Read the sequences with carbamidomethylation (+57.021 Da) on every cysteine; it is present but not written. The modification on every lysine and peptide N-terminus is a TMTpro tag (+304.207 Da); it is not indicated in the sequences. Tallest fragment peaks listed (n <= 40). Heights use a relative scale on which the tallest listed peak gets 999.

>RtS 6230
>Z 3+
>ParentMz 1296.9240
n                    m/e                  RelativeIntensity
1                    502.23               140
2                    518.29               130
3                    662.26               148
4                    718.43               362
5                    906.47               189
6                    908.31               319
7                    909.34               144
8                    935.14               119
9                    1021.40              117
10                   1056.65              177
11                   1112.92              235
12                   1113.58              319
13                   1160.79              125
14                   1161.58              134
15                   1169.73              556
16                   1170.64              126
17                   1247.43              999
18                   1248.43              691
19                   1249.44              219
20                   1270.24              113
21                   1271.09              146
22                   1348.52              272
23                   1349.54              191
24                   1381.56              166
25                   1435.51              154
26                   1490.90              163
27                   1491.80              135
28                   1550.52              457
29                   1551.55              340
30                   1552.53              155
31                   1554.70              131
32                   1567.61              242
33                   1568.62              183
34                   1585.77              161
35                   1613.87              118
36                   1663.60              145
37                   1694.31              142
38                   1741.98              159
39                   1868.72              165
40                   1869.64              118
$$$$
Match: NVSIGMGSSDEWSDVQDIIDSTPELDMCPETR with an M+1 precursor - 85%; other - 15%
Formula: C155[13C]7H256N40[15N]2O62S3 | Residues the ladder does not order: N1-V2, S3-I4, G5-M6, G7-E11, S13-V15, Q16-D17, P23-E24, D26-M27, P29-R32
Labelled peaks: {"y4": 502.23, "b2": 518.29, "y5": 662.26, "b4": 718.43, "b6": 906.47, "y7": 908.31, "y7 iso1": 909.34, "y8": 1021.40, "b17++": 1056.65, "b18++": 1112.92, "y20++ or b19-H2O++": 1160.79, "b19++": 1169.73, "y10": 1247.43, "y10 iso1": 1248.43, "y11": 1348.52, "y11 iso1": 1349.54, "b11": 1381.56, "y12": 1435.51, "b25++": 1490.90, "y13": 1550.52, "y13 iso1": 1551.55, "b12": 1567.61, "b12 iso1": 1568.62, "y28++": 1585.77, "b27++": 1613.87, "y14": 1663.60, "b15": 1868.72, "b15 iso1": 1869.64}

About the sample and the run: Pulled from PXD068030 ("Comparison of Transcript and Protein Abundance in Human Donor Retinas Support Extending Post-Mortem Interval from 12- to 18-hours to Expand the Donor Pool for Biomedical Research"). Sample organism: Homo sapiens. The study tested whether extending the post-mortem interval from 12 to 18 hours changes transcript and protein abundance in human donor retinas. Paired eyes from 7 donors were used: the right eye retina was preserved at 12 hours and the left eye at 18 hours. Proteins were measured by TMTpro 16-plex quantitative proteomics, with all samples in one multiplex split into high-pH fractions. The protease used was trypsin. Mass spectrometer Orbitrap Eclipse, fragmentation CID. Fragment m/z values are accurate only to about 0.5.